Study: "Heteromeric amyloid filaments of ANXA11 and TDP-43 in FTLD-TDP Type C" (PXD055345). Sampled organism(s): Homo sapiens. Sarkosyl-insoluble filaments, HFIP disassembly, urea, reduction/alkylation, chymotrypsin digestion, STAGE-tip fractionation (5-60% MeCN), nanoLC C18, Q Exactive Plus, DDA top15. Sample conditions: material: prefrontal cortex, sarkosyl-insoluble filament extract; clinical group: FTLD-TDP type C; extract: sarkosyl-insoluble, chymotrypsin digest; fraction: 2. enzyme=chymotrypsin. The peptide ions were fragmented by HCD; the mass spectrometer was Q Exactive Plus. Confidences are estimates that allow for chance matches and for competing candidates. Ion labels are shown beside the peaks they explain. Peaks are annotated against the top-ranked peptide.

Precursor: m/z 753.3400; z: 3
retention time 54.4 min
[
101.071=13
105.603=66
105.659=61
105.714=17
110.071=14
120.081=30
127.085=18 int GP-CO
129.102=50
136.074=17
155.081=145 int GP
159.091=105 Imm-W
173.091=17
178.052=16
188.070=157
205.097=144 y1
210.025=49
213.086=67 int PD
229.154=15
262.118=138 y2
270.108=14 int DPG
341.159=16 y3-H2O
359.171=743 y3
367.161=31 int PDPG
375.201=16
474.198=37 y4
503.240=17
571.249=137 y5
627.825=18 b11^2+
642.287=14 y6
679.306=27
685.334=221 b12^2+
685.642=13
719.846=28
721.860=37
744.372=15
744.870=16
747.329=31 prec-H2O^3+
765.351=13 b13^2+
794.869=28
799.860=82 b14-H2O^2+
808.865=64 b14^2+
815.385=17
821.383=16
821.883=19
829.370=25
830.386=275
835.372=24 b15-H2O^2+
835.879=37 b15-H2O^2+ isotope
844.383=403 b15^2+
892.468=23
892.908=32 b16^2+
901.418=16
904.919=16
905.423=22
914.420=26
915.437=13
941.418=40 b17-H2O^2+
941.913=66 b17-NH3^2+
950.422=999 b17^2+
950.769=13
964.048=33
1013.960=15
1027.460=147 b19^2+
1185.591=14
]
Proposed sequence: [Acetyl]-SRKGPRAEVC[Carbamidomethyl]ADC[Carbamidomethyl]SAPDPGW [highly likely]
Modifications: acetylation on the N-terminus, carbamidomethylation on C10 and carbamidomethylation on C13; Molecular formula: C93H144N30O32S2; Calculated mass: 2257.0004 Da; Precursor mass error: -1.0 ppm; Intensity explained: 75%; Backbone bonds with an ion: 9 of 19; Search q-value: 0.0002; Species: Homo sapiens; Neutral mass: 2256.998 Da